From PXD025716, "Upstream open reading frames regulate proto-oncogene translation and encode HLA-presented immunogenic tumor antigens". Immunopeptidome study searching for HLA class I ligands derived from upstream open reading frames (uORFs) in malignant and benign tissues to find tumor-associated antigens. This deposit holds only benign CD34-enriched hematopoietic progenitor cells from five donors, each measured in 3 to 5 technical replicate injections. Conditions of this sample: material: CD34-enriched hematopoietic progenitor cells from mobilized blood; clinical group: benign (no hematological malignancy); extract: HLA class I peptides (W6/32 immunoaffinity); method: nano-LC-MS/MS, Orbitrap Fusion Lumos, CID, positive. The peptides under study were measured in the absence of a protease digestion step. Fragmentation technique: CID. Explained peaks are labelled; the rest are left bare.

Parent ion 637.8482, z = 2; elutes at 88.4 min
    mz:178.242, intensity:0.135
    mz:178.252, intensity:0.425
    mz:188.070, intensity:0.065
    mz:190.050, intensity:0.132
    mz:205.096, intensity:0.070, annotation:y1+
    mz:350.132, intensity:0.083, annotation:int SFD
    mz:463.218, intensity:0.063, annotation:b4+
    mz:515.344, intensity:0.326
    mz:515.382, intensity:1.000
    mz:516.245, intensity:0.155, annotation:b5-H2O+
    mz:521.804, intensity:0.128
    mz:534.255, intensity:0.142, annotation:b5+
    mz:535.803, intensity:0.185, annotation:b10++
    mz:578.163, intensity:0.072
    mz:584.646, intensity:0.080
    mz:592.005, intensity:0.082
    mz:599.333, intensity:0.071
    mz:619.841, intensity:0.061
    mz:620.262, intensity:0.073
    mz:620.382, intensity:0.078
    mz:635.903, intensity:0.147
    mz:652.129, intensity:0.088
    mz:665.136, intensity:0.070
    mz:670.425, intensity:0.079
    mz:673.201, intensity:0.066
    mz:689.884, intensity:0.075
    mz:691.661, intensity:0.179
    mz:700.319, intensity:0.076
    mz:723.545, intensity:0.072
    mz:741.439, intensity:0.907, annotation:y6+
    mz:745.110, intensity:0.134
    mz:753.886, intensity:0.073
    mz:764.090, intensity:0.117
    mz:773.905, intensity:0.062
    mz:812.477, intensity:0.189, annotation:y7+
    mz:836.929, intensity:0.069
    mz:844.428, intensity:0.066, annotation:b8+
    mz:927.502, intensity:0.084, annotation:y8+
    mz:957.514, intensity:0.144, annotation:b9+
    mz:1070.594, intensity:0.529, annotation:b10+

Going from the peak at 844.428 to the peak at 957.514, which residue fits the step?
A difference of 113.086 is observed; it matches leucine or isoleucine (L/I), residue mass 113.084.

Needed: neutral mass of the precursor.
With 1.00728 as the proton mass, (m/z − 1.00728) × 2 = 1273.682 Da.

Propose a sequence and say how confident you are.
#1 LSFDAPGRLLW 0.99

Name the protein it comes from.
WD repeat-containing protein 13 (WDR13, Q9H1Z4), residues 310 to 320.